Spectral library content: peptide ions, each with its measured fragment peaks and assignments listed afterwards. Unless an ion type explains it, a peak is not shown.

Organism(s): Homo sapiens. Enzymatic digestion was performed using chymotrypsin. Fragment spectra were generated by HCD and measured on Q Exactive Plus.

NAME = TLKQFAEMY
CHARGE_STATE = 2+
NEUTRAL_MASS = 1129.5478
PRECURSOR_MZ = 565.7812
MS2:
101.071 = 66 "imm(Q)", 102.056 = 134 "imm(E)",
104.053 = 858 "imm(M)", 120.081 = 208 "imm(F)",
136.076 = 662 "imm(Y)", 182.081 = 1000 "y1",
187.144 = 721 "a2", 201.087 = 112 "int(AE)",
215.139 = 195 "b2", 233.095 = 63 "int(EM-CO)",
261.090 = 45 "int(EM)", 313.121 = 321 "y2",
345.202 = 81 "b6 2+", 347.172 = 52 "int(QFA)",
348.154 = 68 "int(FAE)", 471.292 = 95 "b4",
476.213 = 108 "int(QFAE)", 618.361 = 80 "b5",
689.404 = 81 "b6", 800.430 = 71 "b7-H2O",
818.439 = 288 "b7", 916.421 = 145 "y7"
Reliability: 0.99

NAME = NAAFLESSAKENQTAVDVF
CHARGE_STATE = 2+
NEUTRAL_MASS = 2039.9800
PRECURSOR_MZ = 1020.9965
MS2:
120.081 = 158 "imm(F)", 158.092 = 150 "a2",
166.086 = 94 "y1", 171.113 = 49 "int(AV)",
173.092 = 102 "int(TA)", 186.087 = 646 "b2",
187.108 = 243 "int(VD-CO)", 215.103 = 270 "int(VD)",
219.113 = 64 "int(AF)", 229.130 = 181 "a3",
240.098 = 80 "b3-NH3", 243.109 = 50 "int(NQ)",
243.134 = 52 "int(LE)", 257.124 = 1000 "b3",
261.160 = 57 "int(FL)", 265.155 = 170 "y2",
286.140 = 162 "int(AVD)", 290.150 = 53 "int(AAF)",
314.171 = 93 "int(VDV)", 376.198 = 66 "a4",
385.210 = 58 "int(AVDV)", 390.203 = 73 "int(FLE)",
404.193 = 533 "b4", 489.283 = 72 "a5",
500.250 = 119 "b5-NH3", 517.277 = 223 "b5",
629.293 = 122 "b6-NH3", 646.320 = 179 "b6",
695.833 = 94 "b13 2+", 715.341 = 51 "b7-H2O",
733.351 = 78 "b7", 737.353 = 198 "b14-H2O 2+",
746.355 = 171 "b14 2+", 772.870 = 133 "b15-H2O 2+",
781.876 = 60 "b15 2+", 873.409 = 72 "b9-H2O",
1131.530 = 191 "b11-NH3", 1148.562 = 116 "b11",
1262.603 = 97 "b12", 1390.661 = 106 "b13",
1395.682 = 67 "y13", 1524.714 = 53 "y14"
Reliability: 0.99

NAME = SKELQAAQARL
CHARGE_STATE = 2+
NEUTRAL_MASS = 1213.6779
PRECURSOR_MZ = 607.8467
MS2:
101.071 = 35 "imm(Q)", 198.124 = 152 "b2-H2O",
199.108 = 68 "b2-NH3", 216.134 = 653 "b2",
288.204 = 56 "y2", 327.166 = 241 "b3-H2O",
345.176 = 467 "b3", 359.240 = 96 "y3",
430.267 = 74 "a4", 458.261 = 182 "b4",
487.298 = 143 "y4", 542.299 = 87 "b10 2+",
558.335 = 364 "y5", 564.329 = 122 "y10 2+",
569.291 = 59 "b5-NH3", 586.322 = 50 "b5",
598.845 = 62 "precursor-H2O 2+", 599.334 = 111 "precursor-NH3 2+",
629.372 = 789 "y6", 657.356 = 57 "b6",
728.391 = 34 "b7", 740.407 = 100 "y7-NH3",
757.430 = 889 "y7", 870.515 = 779 "y8",
981.553 = 81 "y9-H2O", 999.557 = 1000 "y9"
Reliability: 0.99

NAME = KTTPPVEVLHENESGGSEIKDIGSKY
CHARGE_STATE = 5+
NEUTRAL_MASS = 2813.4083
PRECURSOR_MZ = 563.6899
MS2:
102.055 = 348 "imm(E)", 110.072 = 735 "imm(H)",
136.076 = 263 "imm(Y)", 182.081 = 337 "y1",
214.628 = 179 "b4 2+", 263.157 = 434 "b5 2+",
310.176 = 123 "y2", 331.198 = 330 "b3",
410.240 = 241 "b4-H2O", 428.250 = 1000 "b4",
454.228 = 165 "y4", 525.302 = 161 "b5",
567.314 = 147 "y5", 617.285 = 182 "y17 3+",
624.376 = 206 "b6", 627.323 = 254 "y12 2+",
654.988 = 154 "y18 3+", 670.839 = 129 "y13 2+",
671.338 = 160 "y13 2+ M+1", 673.360 = 130 "b12 2+",
682.340 = 132 "y6", 731.019 = 272 "y20 3+",
737.880 = 108 "b13 2+", 738.383 = 143 "b13 2+ M+1",
753.421 = 110 "b7", 810.441 = 144 "y7",
856.899 = 109 "y16 2+"
Reliability: 0.99

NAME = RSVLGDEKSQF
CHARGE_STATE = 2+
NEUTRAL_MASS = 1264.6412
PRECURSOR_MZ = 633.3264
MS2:
101.071 = 77 "imm(Q)", 120.081 = 117 "imm(F)",
166.086 = 102 "y1", 171.112 = 64 "int(LG)",
198.087 = 69 "int(SQ-H2O)", 216.098 = 656 "int(SQ)",
276.134 = 365 "y2-H2O", 277.117 = 365 "y2-NH3",
294.144 = 220 "y2", 343.208 = 155 "b3",
364.150 = 150 "y3-NH3", 381.177 = 136 "y3",
428.297 = 65 "a4", 456.292 = 357 "b4",
477.753 = 485 "b9-H2O 2+", 486.759 = 281 "b9 2+",
509.271 = 111 "y4", 513.316 = 107 "b5",
541.782 = 187 "b10-H2O 2+", 542.277 = 240 "b10-NH3 2+",
550.787 = 507 "b10 2+", 610.328 = 109 "b6-H2O",
624.324 = 207 "precursor-H2O 2+", 624.817 = 368 "precursor-NH3 2+",
628.341 = 970 "b6", 638.313 = 178 "y5",
729.386 = 131 "a7", 757.382 = 836 "b7",
868.453 = 95 "b8-NH3", 885.477 = 1000 "b8",
944.511 = 80 "a9", 954.499 = 173 "b9-H2O",
972.509 = 269 "b9"
Reliability: 0.99

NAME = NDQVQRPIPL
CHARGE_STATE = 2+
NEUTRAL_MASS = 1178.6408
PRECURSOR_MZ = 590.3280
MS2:
101.071 = 111 "imm(Q)", 132.101 = 25 "y1",
200.139 = 27 "int(QV-CO)", 202.082 = 41 "a2",
216.098 = 96 "int(DQ-CO)", 228.134 = 23 "int(QV)",
229.154 = 1000 "y2", 230.077 = 107 "b2",
244.092 = 28 "int(DQ)", 341.107 = 37 "b3-NH3",
358.135 = 170 "b3", 371.188 = 48 "b6 2+",
419.710 = 25 "b7 2+", 457.205 = 39 "b4",
476.249 = 21 "b8 2+", 581.811 = 22 "precursor-NH3 2+",
595.390 = 99 "y5", 723.450 = 252 "y6",
741.364 = 75 "b6", 822.525 = 190 "y7",
838.418 = 31 "b7", 923.505 = 330 "a8",
933.541 = 23 "y8-NH3", 934.462 = 33 "b8-NH3",
950.580 = 85 "y8", 951.495 = 346 "b8"
Reliability: 0.99